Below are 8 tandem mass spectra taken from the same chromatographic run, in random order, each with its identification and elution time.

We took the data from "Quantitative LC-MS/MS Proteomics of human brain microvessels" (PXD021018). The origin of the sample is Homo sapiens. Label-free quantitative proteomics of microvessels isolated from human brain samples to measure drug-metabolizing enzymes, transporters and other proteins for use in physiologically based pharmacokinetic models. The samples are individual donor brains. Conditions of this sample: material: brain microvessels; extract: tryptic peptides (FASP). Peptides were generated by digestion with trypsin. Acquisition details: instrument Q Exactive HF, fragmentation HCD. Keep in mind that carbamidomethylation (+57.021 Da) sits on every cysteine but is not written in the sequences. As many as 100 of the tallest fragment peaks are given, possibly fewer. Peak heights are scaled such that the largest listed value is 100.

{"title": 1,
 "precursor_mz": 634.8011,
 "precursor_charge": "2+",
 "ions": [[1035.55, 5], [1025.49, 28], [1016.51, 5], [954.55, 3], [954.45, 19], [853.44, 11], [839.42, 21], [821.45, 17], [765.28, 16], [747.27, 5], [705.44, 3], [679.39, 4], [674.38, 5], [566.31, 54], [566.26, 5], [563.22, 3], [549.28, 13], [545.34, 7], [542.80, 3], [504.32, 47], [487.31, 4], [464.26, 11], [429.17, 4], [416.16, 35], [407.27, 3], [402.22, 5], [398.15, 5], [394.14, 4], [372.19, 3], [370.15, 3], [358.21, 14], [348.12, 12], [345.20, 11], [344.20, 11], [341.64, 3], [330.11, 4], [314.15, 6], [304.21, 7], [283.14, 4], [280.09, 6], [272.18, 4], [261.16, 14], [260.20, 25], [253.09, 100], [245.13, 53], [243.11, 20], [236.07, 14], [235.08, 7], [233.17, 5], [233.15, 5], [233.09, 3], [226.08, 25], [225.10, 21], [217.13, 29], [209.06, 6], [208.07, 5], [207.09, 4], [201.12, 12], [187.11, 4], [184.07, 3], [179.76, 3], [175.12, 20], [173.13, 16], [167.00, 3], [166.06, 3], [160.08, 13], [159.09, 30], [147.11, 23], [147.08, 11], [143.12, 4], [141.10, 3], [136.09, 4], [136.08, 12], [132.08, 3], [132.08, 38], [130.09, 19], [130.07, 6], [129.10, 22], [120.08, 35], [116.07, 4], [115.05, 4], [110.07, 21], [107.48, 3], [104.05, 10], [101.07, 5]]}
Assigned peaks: H immonium at 110.07; F immonium at 120.08; y1-H2O at 129.10; y1-NH3 at 130.09; Y immonium at 136.08; y1 at 147.11; a2 at 225.10; b2-H2O at 235.08; b2 at 253.09; y2 at 260.20; internal-PFL at 358.21; b3-H2O at 398.15; y3 at 407.27; b3 at 416.16; y4 at 504.32; b4 at 563.22; b6-H2O at 747.27; b6 at 765.28; y7 at 853.44; y8 at 1016.51
Candidates:
1) DHYFSDPFLK, probability 99%
Elution time: 103.9 minutes

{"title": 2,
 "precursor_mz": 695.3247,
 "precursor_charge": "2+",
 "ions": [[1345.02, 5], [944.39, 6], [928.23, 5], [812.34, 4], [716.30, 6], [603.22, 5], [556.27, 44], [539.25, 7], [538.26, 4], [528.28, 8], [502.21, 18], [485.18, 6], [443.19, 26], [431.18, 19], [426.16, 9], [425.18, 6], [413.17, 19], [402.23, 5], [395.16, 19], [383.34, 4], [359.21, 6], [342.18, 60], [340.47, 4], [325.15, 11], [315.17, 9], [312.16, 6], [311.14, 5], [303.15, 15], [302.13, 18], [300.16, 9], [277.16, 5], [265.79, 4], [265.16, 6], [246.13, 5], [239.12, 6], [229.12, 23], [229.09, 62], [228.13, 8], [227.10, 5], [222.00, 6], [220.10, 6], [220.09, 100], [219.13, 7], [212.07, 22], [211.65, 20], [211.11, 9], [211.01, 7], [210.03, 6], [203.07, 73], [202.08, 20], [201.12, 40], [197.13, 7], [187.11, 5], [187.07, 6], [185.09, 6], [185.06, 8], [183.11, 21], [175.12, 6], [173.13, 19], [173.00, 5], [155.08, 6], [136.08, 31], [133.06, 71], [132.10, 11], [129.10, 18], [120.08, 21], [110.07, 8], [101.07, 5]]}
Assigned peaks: y1 at 133.06; internal-IS-CO at 173.13; internal-IS-H2O at 183.11; internal-PS at 185.09; internal-IS at 201.12; y2-H2O at 202.08; y2-NH3 at 203.07; b2-NH3 at 212.07; y2 at 220.09; internal-NL at 228.13; b2 at 229.09; y3-H2O at 315.17; b3-NH3 at 325.15; b3 at 342.18; internal-PSGSN at 443.19; b4-NH3 at 485.18; b4 at 502.21; internal-PSGSNI at 556.27; b8-H2O at 812.34; b9 at 944.39
Candidates:
1) NNLCPSGSNIISN, probability 99%
Elution time: 58.2 minutes

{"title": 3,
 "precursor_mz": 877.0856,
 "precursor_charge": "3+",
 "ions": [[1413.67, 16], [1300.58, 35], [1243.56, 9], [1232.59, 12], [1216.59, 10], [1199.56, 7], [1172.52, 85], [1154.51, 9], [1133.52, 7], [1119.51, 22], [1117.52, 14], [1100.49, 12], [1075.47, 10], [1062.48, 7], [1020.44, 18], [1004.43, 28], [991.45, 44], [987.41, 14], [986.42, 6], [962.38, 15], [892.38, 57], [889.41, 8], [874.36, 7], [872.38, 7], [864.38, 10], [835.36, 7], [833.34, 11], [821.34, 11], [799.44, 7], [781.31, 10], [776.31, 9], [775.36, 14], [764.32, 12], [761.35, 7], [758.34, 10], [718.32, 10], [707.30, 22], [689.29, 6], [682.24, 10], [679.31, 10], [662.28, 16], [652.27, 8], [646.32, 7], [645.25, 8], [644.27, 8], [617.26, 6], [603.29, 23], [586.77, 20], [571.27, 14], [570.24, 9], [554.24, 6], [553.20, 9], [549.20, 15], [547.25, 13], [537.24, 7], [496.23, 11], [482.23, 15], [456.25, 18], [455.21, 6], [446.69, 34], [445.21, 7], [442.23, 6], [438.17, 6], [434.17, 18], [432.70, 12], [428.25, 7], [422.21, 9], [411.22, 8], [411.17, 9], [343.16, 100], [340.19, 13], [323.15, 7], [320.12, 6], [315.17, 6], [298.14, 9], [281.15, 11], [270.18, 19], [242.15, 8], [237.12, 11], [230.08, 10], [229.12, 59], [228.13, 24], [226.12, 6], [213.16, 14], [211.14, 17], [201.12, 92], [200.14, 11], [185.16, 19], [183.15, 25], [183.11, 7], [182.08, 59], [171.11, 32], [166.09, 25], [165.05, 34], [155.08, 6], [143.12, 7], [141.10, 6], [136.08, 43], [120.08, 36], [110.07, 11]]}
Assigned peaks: H immonium at 110.07; F immonium at 120.08; Y immonium at 136.08; internal-IG-CO at 143.12; internal-IG at 171.11; y1 at 182.08; internal-PL-CO at 183.15; internal-IV-CO at 185.16; internal-LN-CO at 200.14; a2 at 201.12; internal-PL at 211.14; internal-IV at 213.16; internal-GAP at 226.12; internal-LN at 228.13; b2 at 229.12; internal-ND at 230.08; internal-IGA at 242.15; internal-VIG at 270.18; y2 at 281.15; a3 at 315.17; internal-DGF at 320.12; internal-HGGA at 323.15; internal-PLE at 340.19; b3 at 343.16; internal-APLE at 411.22; a4 at 428.25; internal-DGFN at 434.17; internal-NDIV at 442.23; internal-PLED at 455.21; b4 at 456.25; b5-NH3 at 554.24; internal-PLEDD at 570.24; b5 at 571.27; y11^2+ at 586.77; y6 at 603.29; internal-PLEDDH at 707.30; y7 at 718.32; b7-NH3 at 758.34; b7 at 775.36; y8 at 833.34; b8-NH3 at 872.38; b8 at 889.41; y9 at 962.38; b9-H2O at 986.42; b9-NH3 at 987.41; b9 at 1004.43; y10 at 1075.47; b10-NH3 at 1100.49; b10 at 1117.52; y11-H2O at 1154.51; y11 at 1172.52; b11-NH3 at 1199.56; b11 at 1216.59; y12 at 1243.56; y13 at 1300.58; y14 at 1413.67
Candidates:
1) DLNLDGFNDIVIGAPLEDDHGGAVY, probability 99%
Elution time: 171.5 minutes

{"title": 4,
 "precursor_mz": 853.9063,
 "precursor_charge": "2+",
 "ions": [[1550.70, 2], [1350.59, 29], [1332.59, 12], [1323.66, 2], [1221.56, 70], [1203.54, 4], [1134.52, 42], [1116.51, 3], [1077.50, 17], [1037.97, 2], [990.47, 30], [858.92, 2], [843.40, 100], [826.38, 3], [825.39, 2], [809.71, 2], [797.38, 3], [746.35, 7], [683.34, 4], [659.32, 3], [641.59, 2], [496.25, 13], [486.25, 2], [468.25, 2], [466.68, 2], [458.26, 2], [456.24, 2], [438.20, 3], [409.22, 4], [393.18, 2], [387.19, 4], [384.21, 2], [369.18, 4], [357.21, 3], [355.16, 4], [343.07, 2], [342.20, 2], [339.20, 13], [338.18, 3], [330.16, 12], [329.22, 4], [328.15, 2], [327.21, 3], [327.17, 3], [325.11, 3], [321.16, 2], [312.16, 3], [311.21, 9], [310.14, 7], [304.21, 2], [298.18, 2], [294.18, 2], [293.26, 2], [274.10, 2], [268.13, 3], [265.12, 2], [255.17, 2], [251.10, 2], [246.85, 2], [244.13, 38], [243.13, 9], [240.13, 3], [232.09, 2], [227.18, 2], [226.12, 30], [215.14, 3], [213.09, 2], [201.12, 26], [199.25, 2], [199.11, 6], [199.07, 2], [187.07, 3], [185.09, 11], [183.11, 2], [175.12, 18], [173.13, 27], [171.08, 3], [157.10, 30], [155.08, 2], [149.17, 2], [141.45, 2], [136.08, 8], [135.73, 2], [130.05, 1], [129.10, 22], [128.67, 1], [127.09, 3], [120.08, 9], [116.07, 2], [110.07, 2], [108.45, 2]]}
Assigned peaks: F immonium at 120.08; a2 at 129.10; Y immonium at 136.08; b2 at 157.10; internal-SL-CO at 173.13; y1 at 175.12; internal-SL-H2O at 183.11; internal-PS at 185.09; internal-SL at 201.12; internal-LE-CO at 215.14; b3-H2O at 226.12; internal-SGS at 232.09; internal-LE at 243.13; b3 at 244.13; internal-SY at 251.10; internal-ESG at 274.10; internal-SLE-H2O at 312.16; y2-NH3 at 321.16; a4 at 329.22; internal-SLE at 330.16; y2 at 338.18; b4-H2O at 339.20; b4 at 357.21; internal-LESG at 387.19; y3 at 409.22; b5-H2O at 468.25; b5 at 486.25; y4 at 496.25; y5 at 659.32; y6 at 746.35; y15^2+ at 825.39; y7-NH3 at 826.38; y7 at 843.40; y8 at 990.47; y9 at 1077.50; y10-H2O at 1116.51; y10 at 1134.52; y11-H2O at 1203.54; y11 at 1221.56; y12-H2O at 1332.59; y12 at 1350.59
Candidates:
1) GVSLESGSFPSYSAYR, probability 99%
Elution time: 102.7 minutes

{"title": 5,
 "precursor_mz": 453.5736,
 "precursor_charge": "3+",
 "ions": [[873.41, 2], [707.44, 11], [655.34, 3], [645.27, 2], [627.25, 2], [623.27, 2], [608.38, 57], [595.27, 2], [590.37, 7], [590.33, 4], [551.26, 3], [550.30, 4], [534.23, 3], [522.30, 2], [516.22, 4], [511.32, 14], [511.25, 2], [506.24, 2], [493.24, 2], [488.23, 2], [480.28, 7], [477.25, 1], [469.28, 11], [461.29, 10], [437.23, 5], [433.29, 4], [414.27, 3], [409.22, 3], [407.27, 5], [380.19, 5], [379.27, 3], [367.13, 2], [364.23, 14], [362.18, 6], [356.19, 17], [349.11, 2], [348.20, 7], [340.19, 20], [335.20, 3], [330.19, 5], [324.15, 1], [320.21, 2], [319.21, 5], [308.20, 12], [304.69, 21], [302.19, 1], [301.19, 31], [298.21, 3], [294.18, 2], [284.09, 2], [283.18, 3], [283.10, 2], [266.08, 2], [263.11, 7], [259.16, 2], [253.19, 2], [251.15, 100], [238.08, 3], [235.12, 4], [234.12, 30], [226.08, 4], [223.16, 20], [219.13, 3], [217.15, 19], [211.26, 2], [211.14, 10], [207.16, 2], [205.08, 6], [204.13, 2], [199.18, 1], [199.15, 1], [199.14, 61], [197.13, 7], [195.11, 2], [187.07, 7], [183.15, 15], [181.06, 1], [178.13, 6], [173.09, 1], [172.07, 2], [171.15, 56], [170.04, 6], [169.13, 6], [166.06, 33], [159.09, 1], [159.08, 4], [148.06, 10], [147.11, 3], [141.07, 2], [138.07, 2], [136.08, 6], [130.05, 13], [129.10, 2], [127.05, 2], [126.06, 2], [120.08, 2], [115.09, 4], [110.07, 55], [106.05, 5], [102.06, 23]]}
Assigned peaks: E immonium at 102.06; y1 at 106.05; H immonium at 110.07; y2 at 219.13; a2 at 223.16; b2 at 251.15; a3 at 320.21; b3-H2O at 330.19; internal-PLE at 340.19; b3 at 348.20; y3 at 356.19; internal-EIH-H2O at 362.18; internal-IHI at 364.23; internal-EIH at 380.19; a4 at 433.29; b4 at 461.29; y4 at 469.28; internal-HPLE at 477.25; internal-PLENG at 511.25; b5 at 590.33; y6 at 655.34; b8-NH3 at 873.41
Candidates:
1) IHPLENGEIHIS, probability 99%
Elution time: 46.7 minutes

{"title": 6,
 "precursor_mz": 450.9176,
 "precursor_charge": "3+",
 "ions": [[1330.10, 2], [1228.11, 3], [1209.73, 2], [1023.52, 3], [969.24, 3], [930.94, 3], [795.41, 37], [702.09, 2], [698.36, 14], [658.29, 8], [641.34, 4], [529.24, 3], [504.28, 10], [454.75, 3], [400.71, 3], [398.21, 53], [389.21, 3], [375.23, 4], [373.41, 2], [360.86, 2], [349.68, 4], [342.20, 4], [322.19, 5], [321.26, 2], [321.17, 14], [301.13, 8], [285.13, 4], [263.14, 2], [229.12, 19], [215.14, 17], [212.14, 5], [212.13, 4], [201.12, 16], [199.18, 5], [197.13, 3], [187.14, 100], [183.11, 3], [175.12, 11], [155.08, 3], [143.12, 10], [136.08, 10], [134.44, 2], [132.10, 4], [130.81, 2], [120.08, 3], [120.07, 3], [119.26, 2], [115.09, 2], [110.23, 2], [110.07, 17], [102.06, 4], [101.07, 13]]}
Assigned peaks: E immonium at 102.06; H immonium at 110.07; internal-PG at 155.08; y1 at 175.12; internal-SL-H2O at 183.11; a2 at 187.14; b2-H2O at 197.13; internal-SL at 201.12; b2 at 215.14; internal-ID at 229.12; y5^2+ at 321.17; internal-LID at 342.20; y6^2+ at 349.68; y3 at 375.23; y7-H2O^2+ at 389.21; y7^2+ at 398.21; y8^2+ at 454.75; y4 at 504.28; y5 at 641.34; y6 at 698.36; y7 at 795.41; y9 at 1023.52
Candidates:
1) TLIDLPGHESLR, probability 99%
Elution time: 70.3 minutes

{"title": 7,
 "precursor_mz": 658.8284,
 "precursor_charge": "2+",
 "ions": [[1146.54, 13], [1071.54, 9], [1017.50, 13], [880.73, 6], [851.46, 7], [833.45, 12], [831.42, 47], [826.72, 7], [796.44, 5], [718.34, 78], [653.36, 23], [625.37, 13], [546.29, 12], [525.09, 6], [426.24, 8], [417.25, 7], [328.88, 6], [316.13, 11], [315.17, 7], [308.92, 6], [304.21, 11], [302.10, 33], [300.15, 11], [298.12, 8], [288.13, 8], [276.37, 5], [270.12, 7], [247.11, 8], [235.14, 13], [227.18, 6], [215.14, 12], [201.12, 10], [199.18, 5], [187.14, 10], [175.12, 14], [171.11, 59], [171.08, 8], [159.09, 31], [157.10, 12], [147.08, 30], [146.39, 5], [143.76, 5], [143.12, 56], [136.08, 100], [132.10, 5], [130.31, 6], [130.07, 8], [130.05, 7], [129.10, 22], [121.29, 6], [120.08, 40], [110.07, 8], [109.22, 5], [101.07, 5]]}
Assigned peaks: a2 at 143.12; W immonium at 159.09; b2 at 171.11; y1 at 175.12; b3 at 300.15; internal-GDE at 302.10; y3 at 417.25; y4 at 546.29; y6 at 718.34; y7 at 831.42; y8 at 1017.50; y9 at 1146.54
Candidates:
1) AVEWLGDELER, probability 99%
Elution time: 112.3 minutes

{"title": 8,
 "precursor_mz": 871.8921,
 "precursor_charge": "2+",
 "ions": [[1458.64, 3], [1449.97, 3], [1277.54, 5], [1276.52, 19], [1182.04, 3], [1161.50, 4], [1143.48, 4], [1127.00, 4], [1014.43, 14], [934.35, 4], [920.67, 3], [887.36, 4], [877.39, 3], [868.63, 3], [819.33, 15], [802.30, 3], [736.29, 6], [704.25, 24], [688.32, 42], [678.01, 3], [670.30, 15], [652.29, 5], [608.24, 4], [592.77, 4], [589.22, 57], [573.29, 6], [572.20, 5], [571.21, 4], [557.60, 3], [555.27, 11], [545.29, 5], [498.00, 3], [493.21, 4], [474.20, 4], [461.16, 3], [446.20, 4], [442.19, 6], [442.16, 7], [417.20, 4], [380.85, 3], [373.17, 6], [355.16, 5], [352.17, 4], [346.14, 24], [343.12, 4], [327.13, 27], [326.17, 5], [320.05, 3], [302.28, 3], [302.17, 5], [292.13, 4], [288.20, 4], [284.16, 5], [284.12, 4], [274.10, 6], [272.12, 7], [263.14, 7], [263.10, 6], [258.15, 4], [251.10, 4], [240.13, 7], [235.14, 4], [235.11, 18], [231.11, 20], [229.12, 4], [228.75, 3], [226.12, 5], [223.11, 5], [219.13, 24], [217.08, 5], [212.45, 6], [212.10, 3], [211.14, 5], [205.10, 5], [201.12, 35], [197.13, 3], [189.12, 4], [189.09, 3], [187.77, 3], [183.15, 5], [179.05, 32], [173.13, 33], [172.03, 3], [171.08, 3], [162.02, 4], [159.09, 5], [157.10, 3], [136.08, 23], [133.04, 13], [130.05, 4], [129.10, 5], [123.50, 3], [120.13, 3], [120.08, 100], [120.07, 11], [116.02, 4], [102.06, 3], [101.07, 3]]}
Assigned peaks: y1-H2O at 102.06; y1 at 120.07; F immonium at 120.08; a2 at 129.10; b2 at 157.10; y2-H2O at 201.12; y2 at 219.13; b3 at 272.12; internal-GDT at 274.10; y3-H2O at 302.17; internal-LDP at 326.17; internal-DPN at 327.13; b4-H2O at 355.16; b4 at 373.17; internal-DTSL at 417.20; internal-DPND at 442.16; b5-H2O at 442.19; internal-PNDF at 474.20; a6 at 545.29; b6-H2O at 555.27; b6 at 573.29; internal-PNDFD at 589.22; b7-H2O at 670.30; b7 at 688.32; internal-PNDFDF at 736.29; b10 at 1014.43; b11-H2O at 1143.48; b11 at 1161.50; b12 at 1276.52
Candidates:
1) VGDTSLDPNDFDFTVT, probability 99%
Elution time: 157.6 minutes